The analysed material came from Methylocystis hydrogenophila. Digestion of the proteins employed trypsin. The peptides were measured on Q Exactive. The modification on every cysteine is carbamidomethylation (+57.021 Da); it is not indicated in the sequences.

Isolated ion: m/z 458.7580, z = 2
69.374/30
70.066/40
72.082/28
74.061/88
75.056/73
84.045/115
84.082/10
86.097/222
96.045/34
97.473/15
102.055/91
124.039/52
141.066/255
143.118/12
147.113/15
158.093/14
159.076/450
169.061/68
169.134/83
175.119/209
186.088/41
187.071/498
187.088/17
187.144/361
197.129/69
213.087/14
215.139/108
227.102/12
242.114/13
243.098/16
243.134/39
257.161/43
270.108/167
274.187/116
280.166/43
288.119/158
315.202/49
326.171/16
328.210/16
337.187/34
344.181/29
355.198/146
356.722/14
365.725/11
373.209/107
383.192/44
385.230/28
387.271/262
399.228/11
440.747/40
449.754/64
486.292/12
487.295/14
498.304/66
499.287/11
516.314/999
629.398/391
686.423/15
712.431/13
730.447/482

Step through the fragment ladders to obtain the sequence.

With m/z 458.7580 and charge 2+, the precursor has a neutral mass of 915.501 Da.

Here is the y series, read from the C-terminus and starting from water plus a proton (19.018):
y1 175.119: +156.101 = R
y2 274.187: +99.068 = V
y3 387.271: +113.084 = L/I
y4 516.314: +129.043 = E
y5 629.398: +113.084 = L/I
y6 730.447: +101.049 = T
From: last y ion; to: whole peptide (MH+); difference: 186.06 = perhaps W, or A + D, or E + G (order unknown)

b ions in order from the N-terminus, measured from a proton (1.007):
b? 187.071: +186.064 = perhaps W, or A + D, or E + G (order unknown)
b? 288.119: +101.048 = T

The steps fix <gap 186.064>TLELVR, where a mass stands for residues that they leave open. Any L could be I.

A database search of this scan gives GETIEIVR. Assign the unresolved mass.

186.064: GE, 186.064 by calculation
Total: 915.503 Da calculated, 915.501 Da from the precursor.

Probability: 99%
Assigned peaks: y4 516.314; b2 187.071; y6 730.447; a2 159.076; y5 629.398; int(TI-CO) 187.144; y3 387.271; imm. L/I 86.097; y1 175.119; b3-H2O 270.108; b3 288.119; y2 274.187; imm. E-H2O 84.045; int(TI) 215.139; imm. E 102.055; imm. T 74.061; int(TI-H2O) 197.129; b2-H2O 169.061; y4-H2O 498.304; prec-H2O²⁺ 449.754; y5²⁺ 315.202; b4-H2O 383.192; y2-NH3 257.161; int(IE) 243.134; int(ETI) 344.181; imm. V 72.082; int(ETI-H2O) 326.171; y1-NH3 158.093; y6-H2O²⁺ 356.722; y6-H2O 712.431; y6²⁺ 365.725; y4-NH3 499.287